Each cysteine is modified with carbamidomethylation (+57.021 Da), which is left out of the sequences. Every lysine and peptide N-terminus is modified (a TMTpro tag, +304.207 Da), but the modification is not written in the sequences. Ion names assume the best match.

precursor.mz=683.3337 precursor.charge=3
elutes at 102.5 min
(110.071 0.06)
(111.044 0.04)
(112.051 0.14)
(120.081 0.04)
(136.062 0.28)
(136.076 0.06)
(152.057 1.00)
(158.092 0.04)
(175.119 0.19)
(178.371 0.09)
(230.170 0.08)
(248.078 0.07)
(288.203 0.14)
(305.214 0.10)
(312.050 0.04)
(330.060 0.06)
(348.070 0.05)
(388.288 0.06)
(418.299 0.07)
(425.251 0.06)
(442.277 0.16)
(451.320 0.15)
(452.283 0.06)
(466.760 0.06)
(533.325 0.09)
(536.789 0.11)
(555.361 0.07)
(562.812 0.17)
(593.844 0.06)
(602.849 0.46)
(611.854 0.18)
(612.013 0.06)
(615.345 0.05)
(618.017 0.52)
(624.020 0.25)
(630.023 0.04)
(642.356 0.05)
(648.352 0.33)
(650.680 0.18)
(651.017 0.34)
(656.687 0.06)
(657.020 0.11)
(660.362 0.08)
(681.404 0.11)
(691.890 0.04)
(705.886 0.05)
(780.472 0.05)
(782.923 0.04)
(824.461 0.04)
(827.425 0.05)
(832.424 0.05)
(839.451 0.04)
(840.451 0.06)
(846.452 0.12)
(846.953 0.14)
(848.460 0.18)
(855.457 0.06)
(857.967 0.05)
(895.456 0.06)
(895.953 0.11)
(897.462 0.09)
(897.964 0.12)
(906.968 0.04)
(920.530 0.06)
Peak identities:
ion	m/z
y1	175.119
y2	288.203
y4	442.277
y5	555.361
b1	418.299
b2	533.325
b3	648.352
b5^2+	466.760
y1-17	158.092
y4-17	425.251
y7-98	681.404
y8-98	780.472
b7-98^2+	536.789
precursor-98^3+	650.680
tag ion	305.214
precursor-98^3+ isotope	651.017
ID: LDDQRAS(+79.97)VGS(+79.97)LPGLR
ID confidence: secure, 99%
Formula: C74[13C]7H141N23[15N]2O32P2
Theoretical neutral mass: 2046.9825 Da
Backbone bonds with an ion: 8 of 14
Species: Mus musculus
Observed mass: 2046.979 Da

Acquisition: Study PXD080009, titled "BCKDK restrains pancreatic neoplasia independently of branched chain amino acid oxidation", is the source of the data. The sample under study is from Mus musculus. enzyme=trypsin. Acquisition details: instrument Orbitrap Fusion Lumos, fragmentation HCD.